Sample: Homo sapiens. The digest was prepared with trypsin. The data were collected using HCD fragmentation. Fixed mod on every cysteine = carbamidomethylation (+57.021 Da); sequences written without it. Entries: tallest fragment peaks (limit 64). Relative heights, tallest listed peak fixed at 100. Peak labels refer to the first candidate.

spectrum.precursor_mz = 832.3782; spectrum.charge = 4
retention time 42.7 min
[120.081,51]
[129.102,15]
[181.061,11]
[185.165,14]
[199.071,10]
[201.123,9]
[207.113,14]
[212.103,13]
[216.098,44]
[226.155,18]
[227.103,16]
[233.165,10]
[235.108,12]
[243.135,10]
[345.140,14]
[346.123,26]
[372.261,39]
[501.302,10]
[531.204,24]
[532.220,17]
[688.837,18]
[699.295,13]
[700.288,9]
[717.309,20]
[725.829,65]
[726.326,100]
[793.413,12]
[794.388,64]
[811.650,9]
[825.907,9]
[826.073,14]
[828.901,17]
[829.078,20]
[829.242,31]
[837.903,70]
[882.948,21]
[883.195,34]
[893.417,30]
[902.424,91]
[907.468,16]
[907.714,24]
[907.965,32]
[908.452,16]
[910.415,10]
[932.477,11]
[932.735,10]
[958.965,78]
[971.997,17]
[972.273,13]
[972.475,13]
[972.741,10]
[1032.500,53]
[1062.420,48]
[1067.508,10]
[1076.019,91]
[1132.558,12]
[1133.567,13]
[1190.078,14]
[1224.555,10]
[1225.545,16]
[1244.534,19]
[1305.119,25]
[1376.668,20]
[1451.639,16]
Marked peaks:
372.261: y3 +PKK
501.302: y4 +E
793.413: y6 +YE
1376.668: y11
688.837: y11++
794.388: y13++ +PN
837.903: y14++ +S
902.424: y15++ +E
958.965: y16++ +L
1032.500: y17++ +F
1076.019: y18++ +S
1132.558: y19++ +I
1190.078: y20++ +D
1305.119: y22++ +TE
216.098: b2 +SQ
345.140: b3 +E
531.204: b5 +GE
717.309: b7 +SV
1062.420: b10 +TED
129.102: y1-H2O
828.901: y14-H2O++
893.417: y15-H2O++
1067.508: y18-NH3++
199.071: b2-NH3
699.295: b7-H2O
700.288: b7-NH3
1244.534: b12-H2O
201.123: VT internal
207.113: SF-CO internal
212.103: PN internal
226.155: PK internal
227.103: PE internal
235.108: SF internal
243.135: LE internal
346.123: TED internal
120.081: imm. F
Ranking: {"SQEGESVTEDISFLESPNPENKDYEEPKK picked at isotope +1": "fairly high, 90%"}
Modifications: none
Calculated mass: 3324.5158 Da
Intensity explained: 64%
Bond coverage: 16 of 28
Protein match: Protein sel-1 homolog 1 (SEL1L, Q9UBV2)
Protein's organism: Homo sapiens
Neutral mass: 3325.484 Da (M+1 peak)
Residues whose order the peaks leave open: S1-Q2, G4-E5, S6-V7, T8-E9, P17-N18, P19-D23, Y24-E25, P27-K29